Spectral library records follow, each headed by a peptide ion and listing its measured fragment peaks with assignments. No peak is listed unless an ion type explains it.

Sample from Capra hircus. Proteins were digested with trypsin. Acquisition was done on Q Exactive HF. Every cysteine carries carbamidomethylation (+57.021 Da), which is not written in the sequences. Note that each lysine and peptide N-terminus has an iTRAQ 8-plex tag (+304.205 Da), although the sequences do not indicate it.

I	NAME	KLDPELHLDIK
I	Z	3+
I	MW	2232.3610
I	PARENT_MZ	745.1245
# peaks
483.312 100 b3^2
110.071 87 imm H
965.614 52 b3
451.316 32 y1
564.399 29 y2
679.425 28 y3
596.359 25 b5^2
369.256 22 b1^2
661.415 20 y3-H2O
792.510 20 y4
251.151 20 int LH
737.504 19 b1
305.208 19 tag ion
223.156 17 int LH-CO
227.103 14 int PE
652.904 12 b6^2
366.177 11 int HLD
425.799 10 b2^2
1191.711 9 b5
465.291 9 y5^2
929.563 9 y5
1268.738 8 y8
479.261 8 int LHLD
340.187 8 int PEL
1304.782 6 b6
835.493 5 b9^2
850.590 5 b2
199.108 5 int PE-CO
590.327 5 int PELHL
Probability correct: 0.99

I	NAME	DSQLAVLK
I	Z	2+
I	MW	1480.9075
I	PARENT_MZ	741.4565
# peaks
819.447 100 b5
635.326 94 b3
420.234 92 b1
451.315 68 y1
918.515 60 b6
748.408 58 b4
305.208 40 tag ion
101.071 29 imm Q
507.271 29 b2
564.401 26 y2
1031.608 19 b7
720.419 19 a4
617.308 18 b3-H2O
Probability correct: 0.99

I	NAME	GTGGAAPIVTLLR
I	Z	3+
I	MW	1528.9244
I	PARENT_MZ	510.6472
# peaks
601.403 100 y5
577.323 94 b4
648.359 90 b5
811.540 78 y7
183.149 71 int PI-CO
620.366 48 a5
719.394 40 b6
211.145 36 int PI
502.337 34 y4
714.487 32 y6
175.119 29 y1
310.213 22 int PIV
520.299 15 b3
271.179 14 y2-NH3
463.281 13 b2
362.230 13 b1
411.260 11 int PIVT
549.330 11 a4
559.310 10 b4-H2O
215.140 10 int TL
691.400 10 a6
401.288 10 y3
201.123 7 int VT
Probability correct: 0.99